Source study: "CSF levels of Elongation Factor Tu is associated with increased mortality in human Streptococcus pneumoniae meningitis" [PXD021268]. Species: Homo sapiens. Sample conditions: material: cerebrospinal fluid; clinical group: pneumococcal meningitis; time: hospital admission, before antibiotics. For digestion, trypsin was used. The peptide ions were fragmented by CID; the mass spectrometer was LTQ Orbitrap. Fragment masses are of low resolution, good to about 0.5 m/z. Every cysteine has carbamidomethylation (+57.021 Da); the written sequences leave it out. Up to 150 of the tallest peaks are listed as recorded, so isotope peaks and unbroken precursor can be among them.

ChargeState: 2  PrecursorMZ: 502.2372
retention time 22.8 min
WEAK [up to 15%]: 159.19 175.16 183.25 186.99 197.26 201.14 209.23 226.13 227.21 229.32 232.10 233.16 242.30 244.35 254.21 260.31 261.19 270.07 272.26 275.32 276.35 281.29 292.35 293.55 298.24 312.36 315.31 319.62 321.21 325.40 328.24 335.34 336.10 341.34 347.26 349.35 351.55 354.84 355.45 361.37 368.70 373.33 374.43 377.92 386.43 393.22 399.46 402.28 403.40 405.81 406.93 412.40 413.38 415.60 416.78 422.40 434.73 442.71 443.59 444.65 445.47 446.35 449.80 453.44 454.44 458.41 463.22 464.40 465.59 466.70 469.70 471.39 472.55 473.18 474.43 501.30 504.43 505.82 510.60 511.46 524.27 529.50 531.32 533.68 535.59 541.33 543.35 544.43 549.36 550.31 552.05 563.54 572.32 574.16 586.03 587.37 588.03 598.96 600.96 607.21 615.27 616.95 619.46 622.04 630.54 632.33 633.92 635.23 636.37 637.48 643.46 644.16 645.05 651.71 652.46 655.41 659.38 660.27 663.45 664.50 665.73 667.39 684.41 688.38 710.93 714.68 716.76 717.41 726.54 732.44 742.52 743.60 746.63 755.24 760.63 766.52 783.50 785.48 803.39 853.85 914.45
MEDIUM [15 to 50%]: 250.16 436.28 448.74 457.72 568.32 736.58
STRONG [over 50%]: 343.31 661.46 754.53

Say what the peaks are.
250.16  y_2 +CA
349.35  y_3 +V
436.28  y_4 +S
661.46  y_6 +PQ
732.44  y_7 +A
201.14  b_2 +VT
272.26  b_3 +A
343.31  b_4 +A
568.32  b_6 +PQ
655.41  b_7 +S
754.53  b_8 +V
914.45  b_9 +C
233.16  y_2-NH3
785.48  y_8-H2O
183.25  b_2-H2O
254.21  b_3-H2O
736.58  b_8-H2O
315.31  a_4

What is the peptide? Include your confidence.
VTAAPQSVCA
How sure: 0.99

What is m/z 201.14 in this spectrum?
m/z 201.14 is assigned as b_2, that is, the first 2 residues (VT), charge 1+.

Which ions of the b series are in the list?
b2, b3, b4, b6, b7, b8 and b9.

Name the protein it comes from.
Alpha-2-macroglobulin (A2M, P01023), residues 587 to 596.

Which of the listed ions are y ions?
y2, y3, y4, y6 and y7.